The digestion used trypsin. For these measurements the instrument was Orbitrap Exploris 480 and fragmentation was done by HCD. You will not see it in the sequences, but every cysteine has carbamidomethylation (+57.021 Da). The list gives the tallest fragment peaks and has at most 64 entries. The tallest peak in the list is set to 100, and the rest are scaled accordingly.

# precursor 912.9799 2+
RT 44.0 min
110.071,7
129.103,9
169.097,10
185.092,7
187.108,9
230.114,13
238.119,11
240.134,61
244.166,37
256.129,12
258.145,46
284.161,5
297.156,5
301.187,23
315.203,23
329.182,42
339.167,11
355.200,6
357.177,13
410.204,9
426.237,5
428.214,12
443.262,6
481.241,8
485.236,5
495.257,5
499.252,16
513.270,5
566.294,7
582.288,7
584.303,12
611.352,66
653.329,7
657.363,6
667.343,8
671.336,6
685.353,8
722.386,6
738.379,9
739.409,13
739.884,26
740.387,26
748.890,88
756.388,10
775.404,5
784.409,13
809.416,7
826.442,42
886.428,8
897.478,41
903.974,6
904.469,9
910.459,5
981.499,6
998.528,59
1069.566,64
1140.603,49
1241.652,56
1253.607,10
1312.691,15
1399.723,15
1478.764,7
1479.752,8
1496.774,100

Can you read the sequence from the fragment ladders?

With a charge of 2+, the precursor at m/z 912.9799 amounts to 1823.945 Da as a neutral molecule.

The y-ion series, read from the C-terminus, with a start of 19.018 (water plus a proton):
y2 244.166: +225.148 = a gap that could be K + P
y3 315.203: +71.037 = A
y4 443.262: +128.059 = Q
y6 611.352: +168.090 = a gap that could be A + P
y7 739.409: +128.057 = Q
y8 826.442: +87.033 = S
y9 897.478: +71.036 = A
y10 998.528: +101.050 = T
y11 1069.566: +71.038 = A
y12 1140.603: +71.037 = A
y13 1241.652: +101.049 = T
y14 1312.691: +71.039 = A
y15 1399.723: +87.032 = S
y16 1496.774: +97.051 = P
Remainder from the last y ion to MH+: 328.18 = a gap (residues unknown)

b series, read from the N-terminus, beginning at a proton (1.007):
b2 187.108: +186.101 = a gap that could be S + V
b3 258.145: +71.037 = A
b4 329.182: +71.037 = A
b5 426.237: +97.055 = P
b6 513.270: +87.033 = S
b7 584.303: +71.033 = A
b8 685.353: +101.050 = T
b9 756.388: +71.035 = A

Putting the steps together: (186.101 Da)AAPSATAATASQ(168.090 Da)QA(225.148 Da). This is not a full sequence.

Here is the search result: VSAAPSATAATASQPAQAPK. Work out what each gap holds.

186.101 = VS (calculated 186.100)
168.090 = PA (calculated 168.090)
225.148 = PK (calculated 225.148)
Whole peptide: calculated 1823.938 Da, measured 1823.945.

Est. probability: 0.99
Explained peaks: y1-H2O+ 129.10 | b2-H2O+ 169.10 | PS internal 185.09 | b2+ 187.11 | SAA internal 230.11 | APS-H2O internal 238.12 | b3-H2O+ 240.13 | y2+ 244.17 | APS internal 256.13 | b3+ 258.15 | QPA internal 297.16 | a4+ 301.19 | y3+ 315.20 | b4+ 329.18 | PSAT internal 357.18 | b5+ 426.24 | PSATA internal 428.21 | y4+ 443.26 | b6-H2O+ 495.26 | PSATAA internal 499.25 | b6+ 513.27 | b7-H2O+ 566.29 | b7+ 584.30 | y6+ 611.35 | b8-H2O+ 667.34 | b8+ 685.35 | y7-NH3+ 722.39 | b9-H2O+ 738.38 | y7+ 739.41 | y16-H2O++ 739.88 | y16-H2O++ isotope 740.39 | y16++ 748.89 | b9+ 756.39 | y17-H2O++ 775.40 | y17++ 784.41 | b10-H2O+ 809.42 | y8+ 826.44 | y9+ 897.48 | p-H2O++ 903.97 | p-NH3++ 904.47 | b11-H2O+ 910.46 | b12-H2O+ 981.50 | y10+ 998.53 | y11+ 1069.57 | y12+ 1140.60 | y13+ 1241.65 | y14+ 1312.69 | y15+ 1399.72 | y16-H2O+ 1478.76 | y16-NH3+ 1479.75 | y16+ 1496.77